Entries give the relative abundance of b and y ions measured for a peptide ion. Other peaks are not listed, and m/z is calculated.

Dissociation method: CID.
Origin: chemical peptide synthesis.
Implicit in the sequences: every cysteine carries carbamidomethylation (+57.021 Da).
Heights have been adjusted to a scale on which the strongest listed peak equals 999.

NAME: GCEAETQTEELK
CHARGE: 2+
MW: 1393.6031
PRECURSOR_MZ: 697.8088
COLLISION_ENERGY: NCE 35
Peak m/z           Relative intensity ion
========================================================
218.059            117                b2
260.197            200                y2
347.102            200                b3
389.239            183                y3
418.139            216                b4
489.243            17                 y8++
518.282            333                y4
524.761            67                 y9++
547.182            500                b5
589.283            100                y10++
619.330            633                y5
648.229            333                b6
669.298            766                y11++
747.388            416                y6
776.288            216                b7
848.436            999                y7
877.336            133                b8
977.479            782                y8
1006.378           166                b9
1048.516           699                y9
1135.421           266                b10
1177.558           416                y10
1248.505           366                b11

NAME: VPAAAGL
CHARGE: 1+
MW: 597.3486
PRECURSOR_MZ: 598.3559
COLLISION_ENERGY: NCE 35
Peak m/z           Relative intensity ion
========================================================
189.123            30                 y2
197.128            40                 b2
260.160            30                 y3
268.166            140                b3
331.198            60                 y4
339.203            380                b4
402.235            30                 y5
410.240            999                b5
467.261            450                b6
499.287            340                y6

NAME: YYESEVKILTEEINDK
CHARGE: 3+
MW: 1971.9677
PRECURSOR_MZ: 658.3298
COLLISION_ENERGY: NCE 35
Peak m/z           Relative intensity ion
========================================================
327.134            130                b2
376.183            30                 y3
424.703            40                 y7++
456.177            70                 b3
481.245            30                 y8++
489.267            40                 y4
506.753            40                 b8++
537.787            20                 y9++
543.209            20                 b4
563.295            60                 b9++
601.835            40                 y10++
613.819            40                 b10++
618.309            70                 y5
651.369            90                 y11++
672.251            20                 b5
678.340            20                 b11++
715.891            30                 y12++
742.861            40                 b12++
747.352            80                 y6
759.406            340                y13++
771.320            50                 b6
799.403            30                 b13++
823.928            999                y14++
848.400            230                y7
856.425            20                 b14++
899.415            20                 b7
905.459            120                y15++
913.938            20                 b15++
961.484            40                 y8
1012.499           60                 b8
1074.568           10                 y9
1125.583           30                 b9

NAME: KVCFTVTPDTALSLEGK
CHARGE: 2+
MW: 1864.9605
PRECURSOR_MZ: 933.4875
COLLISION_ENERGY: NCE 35
Peak m/z           Relative intensity ion
========================================================
333.177            30                 y3
388.201            50                 b3
446.261            90                 y4
515.774            30                 y10++
533.293            180                y5
535.270            40                 b4
610.803            20                 b11++
615.832            30                 y12++
636.317            90                 b5
646.377            120                y6
667.345            50                 b12++
710.861            20                 b13++
717.414            200                y7
735.386            280                b6
767.403            10                 b14++
818.462            420                y8
819.906            200                y15++
831.924            10                 b15++
836.433            370                b7
860.435            110                b16++
869.440            120                y16++
1030.542           989                y10
1048.513           160                b9
1131.589           999                y11
1149.561           50                 b10
1220.598           60                 b11
1230.658           500                y12
1331.705           290                y13
1333.682           120                b12
1420.714           60                 b13
1478.774           190                y14
1533.798           80                 b14
1638.804           120                y15
1662.841           120                b15
1719.862           30                 b16
1737.873           30                 y16

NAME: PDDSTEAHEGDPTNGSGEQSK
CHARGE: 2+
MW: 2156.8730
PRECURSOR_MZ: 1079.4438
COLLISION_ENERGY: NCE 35
Peak m/z           Relative intensity ion
========================================================
328.114            30                 b3
362.203            20                 y3
548.267            30                 y5
635.299            30                 y6
645.236            30                 b6
692.321            230                y7
716.273            30                 b7
757.329            10                 y15++
806.364            60                 y8
821.851            10                 y16++
853.332            120                b8
872.374            20                 y17++
907.412            50                 y9
915.890            200                y18++
962.875            10                 b19++
973.404            100                y19++
982.375            170                b9
1004.464           999                y10
1006.391           230                b20++
1030.917           40                 y20++
1039.396           80                 b10
1119.491           40                 y11
1154.423           969                b11
1176.513           180                y12
1305.555           110                y13
1352.524           30                 b13
1442.614           80                 y14
1466.567           50                 b14
1513.651           90                 y15
1523.588           30                 b15
1642.694           20                 y16
1796.684           30                 b18

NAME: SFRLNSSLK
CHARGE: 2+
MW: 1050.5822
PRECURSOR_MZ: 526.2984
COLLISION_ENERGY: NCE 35
Peak m/z           Relative intensity ion
========================================================
235.108            20                 b2
260.197            100                y2
347.229            60                 y3
353.188            10                 b6++
391.209            90                 b3
396.704            10                 b7++
409.248            30                 y7++
434.261            80                 y4
453.246            10                 b8++
482.782            40                 y8++
504.293            60                 b4
548.304            50                 y5
618.336            130                b5
661.388            150                y6
705.368            110                b6
792.400            450                b7
817.489            30                 y7
905.484            999                b8

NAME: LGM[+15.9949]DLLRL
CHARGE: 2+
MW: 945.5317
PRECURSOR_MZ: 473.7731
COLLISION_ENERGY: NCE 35
Peak m/z           Relative intensity ion
========================================================
171.113            70                 b2
288.203            539                y2
318.148            90                 b3
388.720            799                y6++
401.287            549                y3
408.226            999                b7++
417.231            180                y7++
433.175            280                b4
514.371            270                y4
546.259            190                b5
629.398            619                y5
659.343            190                b6
776.433            230                y6
815.444            80                 b7
833.455            390                y7

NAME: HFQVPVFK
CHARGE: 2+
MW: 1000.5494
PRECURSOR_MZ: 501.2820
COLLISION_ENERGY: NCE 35
Peak m/z           Relative intensity ion
========================================================
147.113            60                 y1
285.135            999                b2
294.181            500                y2
295.189            60                 y5++
305.161            70                 b5++
354.695            50                 b6++
359.218            20                 y6++
393.250            50                 y3
413.193            150                b3
428.229            40                 b7++
432.753            70                 y7++
490.302            589                y4
512.262            430                b4
589.371            290                y5
609.314            60                 b5
708.383            889                b6
717.429            909                y6
855.451            470                b7
864.498            919                y7

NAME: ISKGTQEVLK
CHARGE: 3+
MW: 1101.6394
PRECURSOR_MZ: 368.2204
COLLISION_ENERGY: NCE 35
Peak m/z           Relative intensity ion
========================================================
147.113            10                 y1
201.123            20                 b2
260.197            10                 y2
308.177            20                 b6++
359.265            30                 y3
451.769            130                y8++
478.774            10                 b9++
487.287            90                 b5
488.308            50                 y4
495.285            999                y9++
774.436            20                 y7